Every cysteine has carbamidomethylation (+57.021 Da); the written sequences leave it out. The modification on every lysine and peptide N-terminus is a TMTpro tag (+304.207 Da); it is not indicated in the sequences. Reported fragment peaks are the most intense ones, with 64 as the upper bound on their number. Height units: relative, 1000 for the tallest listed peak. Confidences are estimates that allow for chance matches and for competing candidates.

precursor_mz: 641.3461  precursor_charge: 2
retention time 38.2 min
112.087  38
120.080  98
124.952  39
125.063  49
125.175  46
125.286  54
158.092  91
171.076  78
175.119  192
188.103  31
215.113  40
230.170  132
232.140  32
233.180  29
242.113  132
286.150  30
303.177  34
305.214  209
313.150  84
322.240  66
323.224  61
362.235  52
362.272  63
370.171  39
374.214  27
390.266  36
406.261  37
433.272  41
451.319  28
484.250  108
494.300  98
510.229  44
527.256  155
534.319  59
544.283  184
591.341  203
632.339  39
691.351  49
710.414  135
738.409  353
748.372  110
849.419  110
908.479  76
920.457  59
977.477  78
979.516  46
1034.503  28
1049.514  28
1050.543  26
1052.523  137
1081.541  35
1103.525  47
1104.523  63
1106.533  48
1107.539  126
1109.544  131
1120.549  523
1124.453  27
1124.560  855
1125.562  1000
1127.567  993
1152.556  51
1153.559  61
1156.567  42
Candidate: GATGFPGSAGR
How sure: 0.99
Mods: only the fixed ones | Formula: C49[13C]7H89N15[15N]2O17 | Theoretical neutral mass: 1280.6798 Da | Error: -1.7 ppm | Intensity explained: 33% | Backbone bonds with an ion: 8 of 10 | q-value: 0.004 | Source protein: Collagen alpha-2(V) chain (COL5A2, P05997) | Protein's organism: Homo sapiens | Measured neutral mass: 1280.678 Da | Cleavage: one end was not made by the enzyme | Order taken from the database: P6-S8
Peak labels:
112.087: Imm-R-NH3
120.080: Imm-F
158.092: y1-NH3
175.119: y1
215.113: y2-NH3
232.140: y2
242.113: internal-PGS
286.150: y3-NH3
303.177: y3
305.214: tag ion
313.150: internal-PGSA
362.235: b1
370.171: internal-PGSAG
433.272: b2
527.256: y6-NH3
534.319: b3
544.283: y6
591.341: b4
632.339: p-H2O²⁺
691.351: y7
710.414: a5
738.409: b5
748.372: y8
849.419: y9
920.457: y10
979.516: b8
1050.543: b9

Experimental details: The sample material stems from Homo sapiens. The digest was prepared with trypsin. For these measurements the instrument was Orbitrap Exploris 480 and fragmentation was done by HCD.